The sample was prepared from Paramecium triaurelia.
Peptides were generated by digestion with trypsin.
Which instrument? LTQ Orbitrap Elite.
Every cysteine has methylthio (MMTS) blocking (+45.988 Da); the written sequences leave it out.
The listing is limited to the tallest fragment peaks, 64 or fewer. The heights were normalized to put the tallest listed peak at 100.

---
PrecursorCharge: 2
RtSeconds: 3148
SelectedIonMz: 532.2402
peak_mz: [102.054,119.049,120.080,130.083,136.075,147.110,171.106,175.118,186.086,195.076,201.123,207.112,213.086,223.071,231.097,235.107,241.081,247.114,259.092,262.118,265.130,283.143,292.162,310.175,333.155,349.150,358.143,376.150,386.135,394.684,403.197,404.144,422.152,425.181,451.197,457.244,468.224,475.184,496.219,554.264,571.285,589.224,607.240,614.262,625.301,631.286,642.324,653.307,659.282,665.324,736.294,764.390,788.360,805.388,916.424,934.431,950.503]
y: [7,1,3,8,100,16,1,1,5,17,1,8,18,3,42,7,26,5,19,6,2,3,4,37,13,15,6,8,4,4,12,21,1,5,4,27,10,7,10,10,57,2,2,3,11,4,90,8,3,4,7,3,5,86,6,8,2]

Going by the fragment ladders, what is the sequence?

Converting the precursor at m/z 532.2402 (2+) to neutral mass gives 1062.466 Da.

From the C-terminus, the y series, with water plus one proton (19.018) as its origin:
y1 147.110: +128.092 = K
y2 310.175: +163.065 = Y
y3 457.244: +147.069 = F
y4 571.285: +114.041 = N
y5 642.324: +71.039 = A
y6 805.388: +163.064 = Y
y7 934.431: +129.043 = E
Interval from the last y ion to the full peptide (MH+): 129.04 = E

Stepping through the b ions from the N-terminus, beginning from a proton (1.007):
b2 259.092: +258.085 = possibly E + E
b3 422.152: +163.060 = Y
b5 607.240: +185.088 = tentatively A + N, or G + Q, order unknown
(MH+ - H2O) less the final b ion: 438.22 = an unresolved gap

Match = EEYANFYK, mass (calc.) = 1062.466 Da.

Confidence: almost certain
Fragment ions:
136.075  Y immonium
642.324  y5+
805.388  y6+
571.285  y4+
231.097  a2+
310.175  y2+
457.244  y3+
241.081  b2-H2O+
404.144  b3-H2O+
259.092  b2+
147.110  y1+
349.150  YAN internal
333.155  ANF internal
403.197  y6++
625.301  y5-NH3+
554.264  y4-NH3+
496.219  YANF internal
207.112  YA-CO internal
934.431  y7+
102.054  a1+
235.107  YA internal
736.294  b6-H2O+
475.184  b4-H2O+
262.118  NF internal
916.424  y7-H2O+
788.360  y6-NH3+
425.181  NFY internal
186.086  AN internal
394.684  y6-NH3++
292.162  y2-H2O+
120.080  F immonium
589.224  b5-H2O+
607.240  b5+
422.152  b3+